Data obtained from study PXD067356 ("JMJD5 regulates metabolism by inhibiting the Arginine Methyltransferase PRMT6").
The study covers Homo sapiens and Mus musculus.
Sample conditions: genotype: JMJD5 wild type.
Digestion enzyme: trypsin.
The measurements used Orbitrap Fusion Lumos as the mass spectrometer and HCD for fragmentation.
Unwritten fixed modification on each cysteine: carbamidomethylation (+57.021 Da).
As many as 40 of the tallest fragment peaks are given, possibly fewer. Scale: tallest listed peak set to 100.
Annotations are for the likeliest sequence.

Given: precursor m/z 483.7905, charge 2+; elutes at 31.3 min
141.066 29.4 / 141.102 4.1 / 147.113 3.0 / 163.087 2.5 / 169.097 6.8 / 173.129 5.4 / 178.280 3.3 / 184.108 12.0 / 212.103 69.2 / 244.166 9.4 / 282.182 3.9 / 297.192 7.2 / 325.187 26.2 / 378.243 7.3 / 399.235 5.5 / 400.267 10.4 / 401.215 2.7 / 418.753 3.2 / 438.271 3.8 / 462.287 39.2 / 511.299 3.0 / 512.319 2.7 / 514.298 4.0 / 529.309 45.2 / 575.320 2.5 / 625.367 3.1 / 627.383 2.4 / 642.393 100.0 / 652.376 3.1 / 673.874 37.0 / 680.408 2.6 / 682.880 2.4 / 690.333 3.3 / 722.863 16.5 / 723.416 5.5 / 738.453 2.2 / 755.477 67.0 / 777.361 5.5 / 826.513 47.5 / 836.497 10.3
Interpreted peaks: 147.113 -> y1 +K; 244.166 -> y2 +P; 400.267 -> y3 +R; 529.309 -> y4 +E; 642.393 -> y5 +L; 755.477 -> y6 +L; 378.243 -> y6(2+); 826.513 -> y7 +A; 141.066 -> b1 +[Carbamyl]-P; 212.103 -> b2 +A; 325.187 -> b3 +L; 438.271 -> b4 +L; 723.416 -> b6 +ER; 511.299 -> y4-H2O; 625.367 -> y5-NH3; 738.453 -> y6-NH3; 184.108 -> a2; 297.192 -> a3; 399.235 -> internal-LER; 512.319 -> internal-LLER
Sequence: [Carbamyl]-PALLERPK
Conf.: leaning
Precursor neutral mass: 965.566 Da